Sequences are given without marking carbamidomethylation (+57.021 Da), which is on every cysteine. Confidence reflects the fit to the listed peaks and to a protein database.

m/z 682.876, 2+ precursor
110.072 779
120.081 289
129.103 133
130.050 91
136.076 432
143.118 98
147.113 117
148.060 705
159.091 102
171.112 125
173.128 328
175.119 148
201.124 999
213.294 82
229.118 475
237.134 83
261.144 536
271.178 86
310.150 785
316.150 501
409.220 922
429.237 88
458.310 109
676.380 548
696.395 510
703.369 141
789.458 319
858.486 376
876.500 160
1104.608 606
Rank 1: TAHVPGLLSLDLE
P(correct): 99%
Elemental formula: C61H101N15O20
Calculated mass: 1363.7347 Da
Bonds covered: 7 of 12
Assignments:
110.072  imm. H
130.050  y1-H2O
143.118  int(GL-CO)
148.060  y1
171.112  int(GL)
173.128  int(LS-CO)
201.124  int(LS)
229.118  int(LD)
237.134  int(HV)
261.144  y2
310.150  b3
316.150  int(SLD)
409.220  b4
429.237  int(LSLD)
676.380  b7
789.458  b8
858.486  b9-H2O
876.500  b9
1104.608  b11

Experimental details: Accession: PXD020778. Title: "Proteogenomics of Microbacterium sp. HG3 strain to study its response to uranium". Sample origin: Microbacterium sp. Experimental condition: strain: HG3. Enzyme used for proteolysis: trypsin. MS used: Q Exactive HF.